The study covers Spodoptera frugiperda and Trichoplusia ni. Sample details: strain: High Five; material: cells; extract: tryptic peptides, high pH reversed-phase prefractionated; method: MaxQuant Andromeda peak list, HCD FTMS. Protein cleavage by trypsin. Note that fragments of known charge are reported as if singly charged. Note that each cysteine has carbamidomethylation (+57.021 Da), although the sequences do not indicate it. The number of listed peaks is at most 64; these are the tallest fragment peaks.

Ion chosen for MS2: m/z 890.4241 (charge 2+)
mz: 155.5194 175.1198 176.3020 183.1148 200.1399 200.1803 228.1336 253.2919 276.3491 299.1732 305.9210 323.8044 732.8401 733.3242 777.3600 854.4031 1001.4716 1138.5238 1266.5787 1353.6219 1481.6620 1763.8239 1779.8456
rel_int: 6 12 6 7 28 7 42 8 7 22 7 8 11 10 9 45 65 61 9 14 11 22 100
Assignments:
* 175.1198 = y1
* 200.1399 = a2
* 228.1336 = b2
* 299.1732 = b3
* 732.8401 = y13-NH3(2+)
* 854.4031 = y8
* 1001.4716 = y9
* 1138.5238 = y10
* 1266.5787 = y11
* 1353.6219 = y12
* 1481.6620 = y13
* 1779.8456 = prec
Leading candidate: NLAQSQHFGSGSIYDR (confident, 99%)
Modified residues: none | Elemental formula: C76H114N24O26 | Share of listed intensity explained: 81% | Bonds covered: 8 of 15 | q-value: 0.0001 | Protein match: Afadin isoform X1 (LOC113495058, A0A7E5VM85) | Species: Trichoplusia ni